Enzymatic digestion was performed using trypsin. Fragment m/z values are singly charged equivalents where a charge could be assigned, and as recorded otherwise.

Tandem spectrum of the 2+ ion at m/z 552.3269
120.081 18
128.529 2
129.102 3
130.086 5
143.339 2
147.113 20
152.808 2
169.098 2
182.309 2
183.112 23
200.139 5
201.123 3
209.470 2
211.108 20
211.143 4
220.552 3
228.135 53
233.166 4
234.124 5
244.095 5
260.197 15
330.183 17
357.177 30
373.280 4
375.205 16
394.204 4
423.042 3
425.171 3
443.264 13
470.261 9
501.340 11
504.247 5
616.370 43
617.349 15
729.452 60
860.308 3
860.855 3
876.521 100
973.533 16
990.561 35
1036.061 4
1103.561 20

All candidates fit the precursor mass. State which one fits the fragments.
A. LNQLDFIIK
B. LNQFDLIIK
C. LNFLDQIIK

Answer: C

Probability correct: 99%
Interpreted peaks:
m/z 876.521: y7
m/z 729.452: y6
m/z 228.135: b2
m/z 616.370: y5
m/z 990.561: y8
m/z 357.177: int LDQ
m/z 147.113: y1
m/z 211.108: b2-17
m/z 120.081: F immonium
m/z 375.205: b3
m/z 973.533: y8-17
m/z 260.197: y2
m/z 501.340: y4
m/z 470.261: int LDQI
m/z 504.247: int FLDQ
m/z 244.095: int DQ
m/z 130.086: y1-17
m/z 200.139: a2
m/z 373.280: y3
m/z 129.102: y1-18